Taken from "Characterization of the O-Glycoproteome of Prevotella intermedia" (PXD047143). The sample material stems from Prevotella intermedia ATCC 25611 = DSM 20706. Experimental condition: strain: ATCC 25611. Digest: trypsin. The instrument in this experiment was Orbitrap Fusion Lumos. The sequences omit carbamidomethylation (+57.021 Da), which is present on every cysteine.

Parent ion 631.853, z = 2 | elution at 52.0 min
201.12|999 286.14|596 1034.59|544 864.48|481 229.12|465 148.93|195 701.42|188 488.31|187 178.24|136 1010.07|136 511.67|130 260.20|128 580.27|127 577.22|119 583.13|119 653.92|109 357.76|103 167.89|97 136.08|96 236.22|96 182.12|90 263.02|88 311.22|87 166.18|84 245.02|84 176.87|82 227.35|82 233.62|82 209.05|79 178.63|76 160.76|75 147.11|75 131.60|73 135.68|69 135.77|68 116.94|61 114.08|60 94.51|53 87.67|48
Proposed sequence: DLGLYNVDILK
Confidence: very high
Other contenders: none
Formula: C58H95N13O18; Calculated mass: 1261.6918 Da; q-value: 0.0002; Neutral mass: 1261.691 Da; Order taken from the database: D1-L2, N6-V7, D8-I9
Explained peaks: y1 = 147.11, y2 = 260.20, y4 = 488.31, y6 = 701.42, y7 = 864.48, y9 = 1034.59, b2 = 229.12, b3 = 286.14, a2 = 201.12, imm(Y) = 136.08